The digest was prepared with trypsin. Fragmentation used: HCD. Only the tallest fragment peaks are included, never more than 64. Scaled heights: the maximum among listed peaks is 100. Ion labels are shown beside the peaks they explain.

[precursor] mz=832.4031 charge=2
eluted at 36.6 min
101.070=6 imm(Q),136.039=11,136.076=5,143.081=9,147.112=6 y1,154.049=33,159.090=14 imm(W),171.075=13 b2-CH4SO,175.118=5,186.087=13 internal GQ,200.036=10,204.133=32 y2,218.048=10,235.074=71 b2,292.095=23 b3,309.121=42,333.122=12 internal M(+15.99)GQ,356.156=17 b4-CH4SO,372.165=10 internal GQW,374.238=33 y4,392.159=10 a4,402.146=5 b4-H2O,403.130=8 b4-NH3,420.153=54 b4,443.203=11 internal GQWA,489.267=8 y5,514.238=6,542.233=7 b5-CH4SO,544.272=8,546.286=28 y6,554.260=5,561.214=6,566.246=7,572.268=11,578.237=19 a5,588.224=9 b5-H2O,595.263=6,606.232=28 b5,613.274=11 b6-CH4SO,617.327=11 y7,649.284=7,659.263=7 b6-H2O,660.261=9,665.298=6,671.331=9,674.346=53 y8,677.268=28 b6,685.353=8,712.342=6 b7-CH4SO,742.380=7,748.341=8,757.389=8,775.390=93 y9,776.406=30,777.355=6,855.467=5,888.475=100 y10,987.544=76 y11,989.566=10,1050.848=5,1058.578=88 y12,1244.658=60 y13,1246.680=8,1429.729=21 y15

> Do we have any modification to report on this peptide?
Yes. Present: oxidation on M2.

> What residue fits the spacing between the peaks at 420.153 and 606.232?
Spacing 186.079 -> tryptophan (W), residue mass 186.079.

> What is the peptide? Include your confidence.
1. SM(+15.99)GQWAVITGAGDGIGK, confident

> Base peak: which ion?
m/z 888.475 represents y10, namely the last 10 residues (ITGAGDGIGK), charge 1+.

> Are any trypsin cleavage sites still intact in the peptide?
It has none.